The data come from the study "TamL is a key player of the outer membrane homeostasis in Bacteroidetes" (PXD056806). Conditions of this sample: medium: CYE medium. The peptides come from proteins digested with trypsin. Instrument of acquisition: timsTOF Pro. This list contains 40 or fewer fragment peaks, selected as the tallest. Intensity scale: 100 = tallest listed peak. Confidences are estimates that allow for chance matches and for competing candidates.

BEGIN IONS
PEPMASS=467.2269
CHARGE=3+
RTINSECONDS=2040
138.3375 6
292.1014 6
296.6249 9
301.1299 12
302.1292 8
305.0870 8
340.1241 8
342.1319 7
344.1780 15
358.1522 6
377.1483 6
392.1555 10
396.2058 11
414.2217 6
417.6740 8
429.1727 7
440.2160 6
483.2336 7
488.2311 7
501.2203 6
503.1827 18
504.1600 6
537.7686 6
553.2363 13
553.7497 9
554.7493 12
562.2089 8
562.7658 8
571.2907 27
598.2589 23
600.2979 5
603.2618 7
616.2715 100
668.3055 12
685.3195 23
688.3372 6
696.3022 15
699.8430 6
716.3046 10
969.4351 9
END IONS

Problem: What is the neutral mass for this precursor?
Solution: Mass (neutral) 1398.659 Da, computed as (m/z − 1.00728) × 3.

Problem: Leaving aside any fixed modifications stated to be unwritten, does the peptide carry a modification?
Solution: Modifications to report: none.

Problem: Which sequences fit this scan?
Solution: LYHSDVNYNFK
Assignment confidence: 0.99

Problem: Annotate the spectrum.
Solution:
y4: 571.2907
y5: 685.3195
b3: 414.2217
b5: 616.2715
b9(2+): 553.7497
y5-17: 668.3055
y8-17: 969.4351
b3-18: 396.2058
b4-18: 483.2336
b5-18: 598.2589
YH internal: 301.1299
HSD internal: 340.1241
NYN internal: 392.1555